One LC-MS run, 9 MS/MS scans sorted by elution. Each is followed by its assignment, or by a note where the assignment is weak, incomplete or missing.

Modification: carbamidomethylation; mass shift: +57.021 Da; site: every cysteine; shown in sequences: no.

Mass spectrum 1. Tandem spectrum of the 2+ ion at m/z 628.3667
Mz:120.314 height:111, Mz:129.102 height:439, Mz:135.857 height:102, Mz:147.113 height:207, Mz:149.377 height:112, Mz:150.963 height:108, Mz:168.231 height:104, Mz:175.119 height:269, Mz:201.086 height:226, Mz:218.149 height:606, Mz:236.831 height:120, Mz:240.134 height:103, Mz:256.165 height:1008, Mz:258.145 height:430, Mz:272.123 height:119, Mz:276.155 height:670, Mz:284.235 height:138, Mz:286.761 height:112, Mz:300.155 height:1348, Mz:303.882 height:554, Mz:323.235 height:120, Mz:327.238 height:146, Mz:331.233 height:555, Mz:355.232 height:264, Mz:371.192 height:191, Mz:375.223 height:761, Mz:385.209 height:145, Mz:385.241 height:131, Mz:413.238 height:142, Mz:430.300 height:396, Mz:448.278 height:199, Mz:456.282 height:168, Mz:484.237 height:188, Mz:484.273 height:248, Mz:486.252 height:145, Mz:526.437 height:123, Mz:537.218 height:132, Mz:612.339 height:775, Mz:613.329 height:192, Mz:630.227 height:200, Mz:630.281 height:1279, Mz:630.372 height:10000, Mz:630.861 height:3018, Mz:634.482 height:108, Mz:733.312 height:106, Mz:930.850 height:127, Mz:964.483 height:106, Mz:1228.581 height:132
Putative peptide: not identified

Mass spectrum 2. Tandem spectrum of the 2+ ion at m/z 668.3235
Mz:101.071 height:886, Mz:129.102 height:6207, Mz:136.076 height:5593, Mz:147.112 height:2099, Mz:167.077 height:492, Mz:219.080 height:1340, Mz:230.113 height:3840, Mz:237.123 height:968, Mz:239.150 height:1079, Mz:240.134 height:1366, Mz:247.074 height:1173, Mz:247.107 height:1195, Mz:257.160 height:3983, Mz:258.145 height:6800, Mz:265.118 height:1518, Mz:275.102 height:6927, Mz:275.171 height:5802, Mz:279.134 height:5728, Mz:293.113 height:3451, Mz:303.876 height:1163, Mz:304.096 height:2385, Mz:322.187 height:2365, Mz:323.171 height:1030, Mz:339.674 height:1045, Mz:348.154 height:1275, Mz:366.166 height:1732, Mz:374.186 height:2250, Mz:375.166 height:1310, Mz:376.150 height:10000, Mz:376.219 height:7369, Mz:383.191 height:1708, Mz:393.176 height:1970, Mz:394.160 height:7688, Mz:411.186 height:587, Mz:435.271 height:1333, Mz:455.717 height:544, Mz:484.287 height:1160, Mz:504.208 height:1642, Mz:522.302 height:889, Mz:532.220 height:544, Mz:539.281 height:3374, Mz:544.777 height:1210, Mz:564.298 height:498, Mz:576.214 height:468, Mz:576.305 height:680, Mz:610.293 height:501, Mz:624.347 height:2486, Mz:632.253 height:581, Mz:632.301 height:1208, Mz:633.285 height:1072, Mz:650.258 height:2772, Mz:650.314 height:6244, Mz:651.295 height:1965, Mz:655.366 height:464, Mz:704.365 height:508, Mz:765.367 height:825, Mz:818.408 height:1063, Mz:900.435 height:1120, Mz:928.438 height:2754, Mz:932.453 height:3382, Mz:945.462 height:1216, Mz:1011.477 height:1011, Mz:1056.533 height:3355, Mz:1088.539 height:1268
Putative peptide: no peptide assigned

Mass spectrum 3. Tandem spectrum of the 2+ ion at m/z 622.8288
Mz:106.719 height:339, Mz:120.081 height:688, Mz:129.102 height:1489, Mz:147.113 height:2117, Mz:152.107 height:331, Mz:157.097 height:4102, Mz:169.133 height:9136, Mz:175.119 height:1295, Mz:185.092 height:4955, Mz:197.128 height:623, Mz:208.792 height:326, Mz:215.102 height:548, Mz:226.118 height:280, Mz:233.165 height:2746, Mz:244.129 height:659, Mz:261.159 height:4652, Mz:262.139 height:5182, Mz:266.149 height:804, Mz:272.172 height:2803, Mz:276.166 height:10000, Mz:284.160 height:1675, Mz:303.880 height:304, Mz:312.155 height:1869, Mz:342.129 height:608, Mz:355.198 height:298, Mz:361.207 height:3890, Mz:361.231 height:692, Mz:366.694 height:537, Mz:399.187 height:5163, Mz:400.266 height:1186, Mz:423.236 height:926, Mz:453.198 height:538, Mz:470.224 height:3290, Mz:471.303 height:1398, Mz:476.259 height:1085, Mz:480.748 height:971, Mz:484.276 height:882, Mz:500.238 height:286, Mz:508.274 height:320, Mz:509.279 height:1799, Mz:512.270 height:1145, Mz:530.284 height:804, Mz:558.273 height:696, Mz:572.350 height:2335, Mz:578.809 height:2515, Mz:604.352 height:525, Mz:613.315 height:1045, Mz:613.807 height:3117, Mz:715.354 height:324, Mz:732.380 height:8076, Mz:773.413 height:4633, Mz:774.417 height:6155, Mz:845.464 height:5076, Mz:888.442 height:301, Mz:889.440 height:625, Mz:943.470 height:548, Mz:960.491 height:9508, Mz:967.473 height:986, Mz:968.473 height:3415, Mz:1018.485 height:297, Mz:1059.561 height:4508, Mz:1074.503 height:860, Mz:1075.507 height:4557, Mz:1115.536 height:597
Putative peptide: no reliable match

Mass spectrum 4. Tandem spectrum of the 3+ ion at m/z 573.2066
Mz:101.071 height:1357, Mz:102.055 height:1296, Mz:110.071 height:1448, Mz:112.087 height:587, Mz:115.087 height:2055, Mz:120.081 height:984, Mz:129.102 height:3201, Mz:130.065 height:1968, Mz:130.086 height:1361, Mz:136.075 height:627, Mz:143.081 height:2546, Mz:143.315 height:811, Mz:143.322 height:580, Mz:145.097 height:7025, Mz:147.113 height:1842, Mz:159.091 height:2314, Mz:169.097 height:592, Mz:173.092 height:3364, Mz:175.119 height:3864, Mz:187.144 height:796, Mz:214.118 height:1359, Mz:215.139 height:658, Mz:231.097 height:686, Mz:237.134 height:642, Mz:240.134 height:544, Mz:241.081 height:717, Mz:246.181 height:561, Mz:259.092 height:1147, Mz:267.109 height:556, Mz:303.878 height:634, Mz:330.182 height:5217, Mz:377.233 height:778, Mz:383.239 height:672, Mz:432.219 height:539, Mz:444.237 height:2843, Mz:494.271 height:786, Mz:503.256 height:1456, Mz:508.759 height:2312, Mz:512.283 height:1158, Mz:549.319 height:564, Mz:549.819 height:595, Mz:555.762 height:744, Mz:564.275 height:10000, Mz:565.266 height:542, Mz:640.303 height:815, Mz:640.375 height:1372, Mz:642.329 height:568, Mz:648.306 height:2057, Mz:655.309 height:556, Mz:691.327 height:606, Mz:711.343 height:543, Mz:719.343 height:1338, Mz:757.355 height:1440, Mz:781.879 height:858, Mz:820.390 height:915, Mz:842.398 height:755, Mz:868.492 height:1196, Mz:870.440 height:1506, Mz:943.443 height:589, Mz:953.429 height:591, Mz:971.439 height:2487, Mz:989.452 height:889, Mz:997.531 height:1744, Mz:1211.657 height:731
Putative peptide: unknown

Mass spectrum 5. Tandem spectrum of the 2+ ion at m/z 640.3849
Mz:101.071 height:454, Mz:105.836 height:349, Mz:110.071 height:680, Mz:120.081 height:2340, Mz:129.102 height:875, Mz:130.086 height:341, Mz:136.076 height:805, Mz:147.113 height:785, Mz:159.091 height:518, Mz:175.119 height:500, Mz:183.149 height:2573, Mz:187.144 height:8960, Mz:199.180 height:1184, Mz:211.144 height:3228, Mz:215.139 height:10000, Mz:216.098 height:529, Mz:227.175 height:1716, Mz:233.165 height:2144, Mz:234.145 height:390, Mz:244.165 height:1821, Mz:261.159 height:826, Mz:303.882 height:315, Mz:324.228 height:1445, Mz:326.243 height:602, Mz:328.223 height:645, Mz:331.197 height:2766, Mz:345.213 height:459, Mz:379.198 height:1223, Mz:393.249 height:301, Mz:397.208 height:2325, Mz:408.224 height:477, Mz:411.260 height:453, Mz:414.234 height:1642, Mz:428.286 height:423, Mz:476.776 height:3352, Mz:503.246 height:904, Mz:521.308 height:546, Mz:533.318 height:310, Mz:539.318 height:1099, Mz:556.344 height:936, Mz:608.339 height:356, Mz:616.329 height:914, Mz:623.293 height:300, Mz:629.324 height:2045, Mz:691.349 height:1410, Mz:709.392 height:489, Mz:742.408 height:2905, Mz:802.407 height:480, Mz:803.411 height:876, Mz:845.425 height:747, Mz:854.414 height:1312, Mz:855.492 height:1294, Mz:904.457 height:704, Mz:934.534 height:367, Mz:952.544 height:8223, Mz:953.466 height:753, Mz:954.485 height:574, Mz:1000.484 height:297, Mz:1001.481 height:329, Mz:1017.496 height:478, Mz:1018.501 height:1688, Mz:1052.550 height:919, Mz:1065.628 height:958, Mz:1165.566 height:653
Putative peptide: TILLDQHRRK 40%
Peak annotations:
101.071,imm(Q)
110.071,imm(H)
129.102,y1-H2O
130.086,y1-NH3
147.113,y1
187.144,a2
215.139,b2
328.223,b3
476.776,y7 2+
533.318,y8 2+
934.534,y7-H2O
952.544,y7
1065.628,y8
Likely interfering peptide: IFNTWLGDPSK (2+), giving y2 234.145, b2 261.159, y3 331.197, y5 503.246, y6 616.329, y7 802.407, y9 1017.496

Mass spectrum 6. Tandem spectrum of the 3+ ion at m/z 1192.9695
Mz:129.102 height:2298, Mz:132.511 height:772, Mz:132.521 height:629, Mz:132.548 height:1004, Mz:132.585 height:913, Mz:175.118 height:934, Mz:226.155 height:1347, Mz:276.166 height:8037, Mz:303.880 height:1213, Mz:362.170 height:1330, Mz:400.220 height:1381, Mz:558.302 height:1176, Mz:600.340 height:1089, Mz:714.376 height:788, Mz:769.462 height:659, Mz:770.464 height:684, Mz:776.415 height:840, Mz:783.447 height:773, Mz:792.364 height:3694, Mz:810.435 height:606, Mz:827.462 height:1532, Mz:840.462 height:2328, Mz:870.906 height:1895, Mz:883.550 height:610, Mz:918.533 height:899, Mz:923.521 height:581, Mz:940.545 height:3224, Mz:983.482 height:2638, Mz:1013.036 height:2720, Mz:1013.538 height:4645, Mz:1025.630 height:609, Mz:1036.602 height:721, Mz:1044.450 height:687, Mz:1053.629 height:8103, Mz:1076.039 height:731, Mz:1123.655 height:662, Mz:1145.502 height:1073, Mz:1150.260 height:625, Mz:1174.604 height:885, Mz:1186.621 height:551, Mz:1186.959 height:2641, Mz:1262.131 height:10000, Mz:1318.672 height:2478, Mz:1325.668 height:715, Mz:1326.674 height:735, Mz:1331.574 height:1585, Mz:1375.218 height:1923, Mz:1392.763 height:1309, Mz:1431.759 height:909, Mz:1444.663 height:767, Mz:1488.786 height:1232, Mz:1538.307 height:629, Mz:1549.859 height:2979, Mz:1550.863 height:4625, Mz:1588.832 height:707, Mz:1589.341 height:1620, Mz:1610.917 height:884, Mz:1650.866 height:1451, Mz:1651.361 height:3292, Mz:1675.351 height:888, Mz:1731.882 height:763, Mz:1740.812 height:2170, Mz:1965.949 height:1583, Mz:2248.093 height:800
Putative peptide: unidentified

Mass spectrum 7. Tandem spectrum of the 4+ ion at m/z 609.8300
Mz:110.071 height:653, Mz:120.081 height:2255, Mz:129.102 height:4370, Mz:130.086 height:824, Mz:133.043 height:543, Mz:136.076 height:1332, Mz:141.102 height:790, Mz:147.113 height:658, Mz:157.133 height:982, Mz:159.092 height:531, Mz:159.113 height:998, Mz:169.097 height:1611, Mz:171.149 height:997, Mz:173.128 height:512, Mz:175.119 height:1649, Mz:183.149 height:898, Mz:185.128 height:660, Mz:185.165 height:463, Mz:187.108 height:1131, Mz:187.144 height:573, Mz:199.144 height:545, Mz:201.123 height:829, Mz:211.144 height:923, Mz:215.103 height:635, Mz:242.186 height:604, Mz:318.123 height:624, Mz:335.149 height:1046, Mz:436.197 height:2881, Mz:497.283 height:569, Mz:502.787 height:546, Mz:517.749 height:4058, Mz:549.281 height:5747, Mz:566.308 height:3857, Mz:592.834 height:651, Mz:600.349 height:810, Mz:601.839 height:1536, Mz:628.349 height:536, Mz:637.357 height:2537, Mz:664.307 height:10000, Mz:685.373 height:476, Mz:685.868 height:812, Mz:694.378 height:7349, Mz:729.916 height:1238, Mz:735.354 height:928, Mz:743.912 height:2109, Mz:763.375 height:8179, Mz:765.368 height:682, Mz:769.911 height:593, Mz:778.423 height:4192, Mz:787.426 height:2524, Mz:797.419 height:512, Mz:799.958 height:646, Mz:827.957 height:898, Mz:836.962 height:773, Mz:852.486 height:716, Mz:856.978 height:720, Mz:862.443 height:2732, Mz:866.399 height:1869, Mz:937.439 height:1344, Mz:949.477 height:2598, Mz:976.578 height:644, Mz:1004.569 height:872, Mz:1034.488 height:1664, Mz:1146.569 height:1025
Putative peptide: unidentified

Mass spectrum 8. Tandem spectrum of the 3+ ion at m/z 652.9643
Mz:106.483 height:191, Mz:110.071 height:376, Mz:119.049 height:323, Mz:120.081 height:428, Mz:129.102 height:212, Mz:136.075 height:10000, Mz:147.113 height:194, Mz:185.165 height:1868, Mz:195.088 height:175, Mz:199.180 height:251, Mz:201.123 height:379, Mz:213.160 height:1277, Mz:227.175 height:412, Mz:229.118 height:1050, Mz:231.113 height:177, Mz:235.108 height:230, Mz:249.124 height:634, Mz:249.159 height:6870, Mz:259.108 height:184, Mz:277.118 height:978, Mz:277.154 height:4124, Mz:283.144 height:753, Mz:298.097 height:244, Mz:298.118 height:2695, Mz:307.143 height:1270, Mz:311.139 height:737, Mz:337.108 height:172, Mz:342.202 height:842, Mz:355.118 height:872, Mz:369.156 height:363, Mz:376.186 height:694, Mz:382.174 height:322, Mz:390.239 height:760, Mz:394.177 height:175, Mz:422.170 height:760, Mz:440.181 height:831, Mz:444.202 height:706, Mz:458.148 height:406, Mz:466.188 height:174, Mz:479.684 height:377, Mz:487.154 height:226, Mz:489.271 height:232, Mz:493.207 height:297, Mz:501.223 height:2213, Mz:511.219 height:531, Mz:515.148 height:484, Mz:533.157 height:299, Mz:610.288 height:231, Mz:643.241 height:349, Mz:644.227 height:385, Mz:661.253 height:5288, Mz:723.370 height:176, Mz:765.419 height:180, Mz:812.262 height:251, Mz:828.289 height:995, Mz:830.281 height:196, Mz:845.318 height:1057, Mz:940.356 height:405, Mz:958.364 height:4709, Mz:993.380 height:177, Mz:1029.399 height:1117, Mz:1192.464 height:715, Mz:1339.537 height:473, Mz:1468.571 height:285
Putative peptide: no peptide assigned

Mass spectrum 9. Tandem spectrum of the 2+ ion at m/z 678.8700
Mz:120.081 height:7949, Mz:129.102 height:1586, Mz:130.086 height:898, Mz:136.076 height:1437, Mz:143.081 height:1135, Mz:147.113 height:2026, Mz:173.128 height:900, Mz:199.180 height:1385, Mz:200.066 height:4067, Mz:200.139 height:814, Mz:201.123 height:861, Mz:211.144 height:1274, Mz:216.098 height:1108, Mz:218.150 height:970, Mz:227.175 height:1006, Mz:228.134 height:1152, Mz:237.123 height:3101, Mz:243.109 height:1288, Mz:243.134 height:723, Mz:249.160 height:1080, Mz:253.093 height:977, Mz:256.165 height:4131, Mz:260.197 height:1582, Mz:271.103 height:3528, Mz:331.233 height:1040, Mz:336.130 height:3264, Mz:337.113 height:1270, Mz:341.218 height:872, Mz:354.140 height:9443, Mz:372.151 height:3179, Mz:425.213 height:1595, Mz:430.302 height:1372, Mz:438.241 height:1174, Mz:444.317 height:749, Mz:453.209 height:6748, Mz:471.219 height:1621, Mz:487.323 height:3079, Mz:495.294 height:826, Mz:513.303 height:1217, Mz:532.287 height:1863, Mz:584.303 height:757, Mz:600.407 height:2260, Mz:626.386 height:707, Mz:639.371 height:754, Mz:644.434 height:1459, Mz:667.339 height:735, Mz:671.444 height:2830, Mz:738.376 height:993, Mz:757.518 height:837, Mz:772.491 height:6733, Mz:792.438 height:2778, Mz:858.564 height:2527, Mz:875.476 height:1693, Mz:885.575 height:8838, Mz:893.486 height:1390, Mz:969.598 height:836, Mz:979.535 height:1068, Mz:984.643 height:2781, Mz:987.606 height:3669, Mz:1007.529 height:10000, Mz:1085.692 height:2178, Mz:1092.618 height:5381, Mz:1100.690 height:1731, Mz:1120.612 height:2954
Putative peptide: RFLDFITNIFA 75%
Peak annotations:
120.081,imm(F)
237.123,y2
438.241,b7-H2O 2+
532.287,b4
792.438,b6
875.476,b7-H2O
893.486,b7
979.535,a8
1007.529,b8
1092.618,a9
1120.612,b9
Likely interfering peptide: AALLETLSLLLAK (2+), giving b2 143.081, y1 147.113, y2 218.150, b3 256.165, y3 331.233, y4 444.317, y6 644.434, y7 757.518, y8 858.564, y9 987.606, y10 1100.690

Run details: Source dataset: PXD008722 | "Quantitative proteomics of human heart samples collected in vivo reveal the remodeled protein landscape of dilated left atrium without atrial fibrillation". Sample source (organism): Homo sapiens. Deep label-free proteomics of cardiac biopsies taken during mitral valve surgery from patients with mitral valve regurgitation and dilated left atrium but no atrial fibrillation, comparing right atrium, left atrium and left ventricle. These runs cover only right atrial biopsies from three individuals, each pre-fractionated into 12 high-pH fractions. Cleavage enzyme: trypsin. The measurements used Q Exactive as the mass spectrometer and HCD for fragmentation.